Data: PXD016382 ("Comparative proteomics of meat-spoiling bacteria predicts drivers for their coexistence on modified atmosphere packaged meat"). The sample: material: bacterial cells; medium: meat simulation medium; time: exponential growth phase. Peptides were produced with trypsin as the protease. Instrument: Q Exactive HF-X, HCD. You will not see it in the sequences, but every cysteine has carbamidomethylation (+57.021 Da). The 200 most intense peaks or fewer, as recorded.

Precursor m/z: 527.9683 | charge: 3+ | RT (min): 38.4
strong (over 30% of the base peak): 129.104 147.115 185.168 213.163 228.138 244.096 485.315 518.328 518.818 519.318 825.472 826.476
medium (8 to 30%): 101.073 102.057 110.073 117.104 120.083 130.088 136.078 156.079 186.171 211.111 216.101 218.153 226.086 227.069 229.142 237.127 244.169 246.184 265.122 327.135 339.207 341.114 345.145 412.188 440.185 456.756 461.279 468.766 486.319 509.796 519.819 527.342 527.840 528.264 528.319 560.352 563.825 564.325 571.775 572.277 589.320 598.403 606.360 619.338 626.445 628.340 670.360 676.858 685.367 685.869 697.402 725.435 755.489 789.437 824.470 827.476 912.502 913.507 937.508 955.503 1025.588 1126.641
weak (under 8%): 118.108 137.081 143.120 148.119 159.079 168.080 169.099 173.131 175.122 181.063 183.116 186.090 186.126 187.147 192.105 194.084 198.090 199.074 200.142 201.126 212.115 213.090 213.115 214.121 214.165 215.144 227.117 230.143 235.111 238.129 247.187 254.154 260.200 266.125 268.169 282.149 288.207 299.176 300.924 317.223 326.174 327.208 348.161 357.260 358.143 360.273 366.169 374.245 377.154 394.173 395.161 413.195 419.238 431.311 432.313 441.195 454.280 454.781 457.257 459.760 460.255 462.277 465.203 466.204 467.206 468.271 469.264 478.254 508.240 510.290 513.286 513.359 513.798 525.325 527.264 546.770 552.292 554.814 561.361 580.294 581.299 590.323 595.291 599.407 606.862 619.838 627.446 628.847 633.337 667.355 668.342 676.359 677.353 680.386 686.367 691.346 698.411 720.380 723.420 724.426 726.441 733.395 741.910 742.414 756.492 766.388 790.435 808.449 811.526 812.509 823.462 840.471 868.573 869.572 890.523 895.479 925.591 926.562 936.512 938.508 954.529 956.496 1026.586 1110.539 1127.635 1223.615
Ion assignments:
101.073 immonium Q
102.057 immonium E
110.073 immonium H
129.104 y1-H2O
130.088 y1-NH3
147.115 y1
148.119 y1 M+1
185.168 a2
186.171 a2 M+1
213.163 b2
214.165 b2 M+1
260.200 y2
327.135 int. NET-H2O
327.208 b3
345.145 int. NET
374.245 y3
456.756 y8^2
457.257 y8^2 M+1
461.279 y4
554.814 y10-H2O^2
560.352 y5
563.825 y10^2
564.325 y10^2 M+1
619.338 y11-H2O^2
619.838 y11-H2O^2 M+1
628.340 y11^2
628.847 y11^2 M+1
676.359 y12-H2O^2
676.858 y12-NH3^2
677.353 y12-NH3^2 M+1
680.386 y6-NH3
685.367 y12^2
685.869 y12^2 M+1
686.367 y12^2 M+2
697.402 y6
698.411 y6 M+1
733.395 y13-NH3^2
741.910 y13^2
742.414 y13^2 M+1
808.449 y7-NH3
825.472 y7
895.479 y8-NH3
912.502 y8
913.507 y8 M+1
1025.588 y9
1026.586 y9 M+1
1126.641 y10
1127.635 y10 M+1
Leading candidate: VLNETLSQHVSNIK [0.99]
Precursor mass error: +19.5 ppm
Bond coverage: 13 of 13
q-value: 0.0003
Neutral mass: 1580.883 Da
Residues the ladder does not order: none
Further peaks fit a co-eluting peptide: QDNVIPAVAK (2+, m/z 527.81): y2 218.153, b2 244.096, y3 317.223, b3 358.143, y5 485.315, y6 598.403, b6 667.355